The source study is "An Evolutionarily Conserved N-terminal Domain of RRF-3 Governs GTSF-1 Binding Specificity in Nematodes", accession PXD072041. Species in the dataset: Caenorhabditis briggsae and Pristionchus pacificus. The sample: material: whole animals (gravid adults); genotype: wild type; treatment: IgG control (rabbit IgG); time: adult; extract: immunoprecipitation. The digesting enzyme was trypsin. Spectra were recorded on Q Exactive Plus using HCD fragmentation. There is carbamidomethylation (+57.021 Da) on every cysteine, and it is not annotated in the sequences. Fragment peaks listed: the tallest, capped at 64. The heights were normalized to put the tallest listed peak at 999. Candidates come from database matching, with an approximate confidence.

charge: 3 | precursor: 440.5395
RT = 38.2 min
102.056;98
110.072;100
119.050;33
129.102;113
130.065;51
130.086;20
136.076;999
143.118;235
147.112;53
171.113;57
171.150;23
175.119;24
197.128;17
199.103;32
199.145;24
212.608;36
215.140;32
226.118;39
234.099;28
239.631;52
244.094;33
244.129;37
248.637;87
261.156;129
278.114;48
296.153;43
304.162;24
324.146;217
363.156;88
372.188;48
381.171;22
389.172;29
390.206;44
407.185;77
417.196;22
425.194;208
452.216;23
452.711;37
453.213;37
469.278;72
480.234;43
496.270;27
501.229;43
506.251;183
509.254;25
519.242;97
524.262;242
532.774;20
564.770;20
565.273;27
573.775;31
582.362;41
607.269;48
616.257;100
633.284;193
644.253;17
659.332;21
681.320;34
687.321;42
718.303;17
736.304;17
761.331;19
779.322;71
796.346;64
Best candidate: HWTVYNEENK
Estimated probability: 99%
Formula: C59H82N16O19 | Precursor mass error: +1.9 ppm | Bond coverage: 7 of 9 | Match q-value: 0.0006
Peaks accounted for: 102.056 is immonium E; 110.072 is immonium H; 129.102 is y1-H2O; 130.086 is y1-NH3; 136.076 is immonium Y; 147.112 is y1; 244.094 is internal NE; 244.129 is y2-NH3; 261.156 is y2; 278.114 is internal YN; 296.153 is a2; 324.146 is b2; 372.188 is y3-H2O; 407.185 is b3-H2O; 425.194 is b3; 496.270 is a4; 501.229 is y4-H2O; 506.251 is b4-H2O; 519.242 is y4; 524.262 is b4; 616.257 is y5-NH3; 633.284 is y5; 659.332 is a5; 687.321 is b5; 779.322 is y6-NH3; 796.346 is y6